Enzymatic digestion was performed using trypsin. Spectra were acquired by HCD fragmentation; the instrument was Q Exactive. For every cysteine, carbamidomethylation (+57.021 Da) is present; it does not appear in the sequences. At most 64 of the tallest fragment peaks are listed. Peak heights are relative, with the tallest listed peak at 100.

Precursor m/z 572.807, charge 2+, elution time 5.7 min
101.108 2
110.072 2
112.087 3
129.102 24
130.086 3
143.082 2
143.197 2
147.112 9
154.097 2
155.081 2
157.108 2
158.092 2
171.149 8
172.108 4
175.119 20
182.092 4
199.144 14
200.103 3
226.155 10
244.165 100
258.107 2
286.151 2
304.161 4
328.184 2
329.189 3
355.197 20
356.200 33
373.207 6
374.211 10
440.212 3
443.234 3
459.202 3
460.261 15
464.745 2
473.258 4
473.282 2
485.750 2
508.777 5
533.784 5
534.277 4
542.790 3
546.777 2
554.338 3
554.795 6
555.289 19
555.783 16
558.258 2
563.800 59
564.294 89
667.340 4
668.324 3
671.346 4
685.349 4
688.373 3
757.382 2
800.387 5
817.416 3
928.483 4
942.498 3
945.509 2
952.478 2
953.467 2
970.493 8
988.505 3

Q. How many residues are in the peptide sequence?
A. Length: 9 residues.

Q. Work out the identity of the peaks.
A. y1 175.12; y2 304.16; y3 460.26; y5 688.37; y6 817.42; y7 945.51; y7^2 473.26; y8^2 508.78; b2 200.10; b6 685.35; b8 970.49; b8^2 485.75; y1-18 157.11; y1-17 158.09; y2-18 286.15; y3-17 443.23; y4-17 558.26; y5-17 671.35; y6-17 800.39; y7-17 928.48; y7-17^2 464.75; b2-18 182.09; b4-17 440.21; b6-18 667.34; b6-17 668.32; b8-18 952.48; b8-17 953.47; a2 172.11; a8 942.50; prec-18^2 563.80; prec-17^2 564.29; imm(K) 101.11; imm(R-17) 112.09

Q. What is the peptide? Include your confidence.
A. QAKELDRER
P(correct): 0.99
Not ruled out: n/a

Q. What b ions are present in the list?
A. b2, b6 and b8.

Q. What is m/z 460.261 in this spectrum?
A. Assignment for m/z 460.261: y3, i.e. the last 3 residues (RER), charge 1+.

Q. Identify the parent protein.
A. MICOS complex subunit MIC19 (CHCHD3, Q9NX63), residues 87 to 95.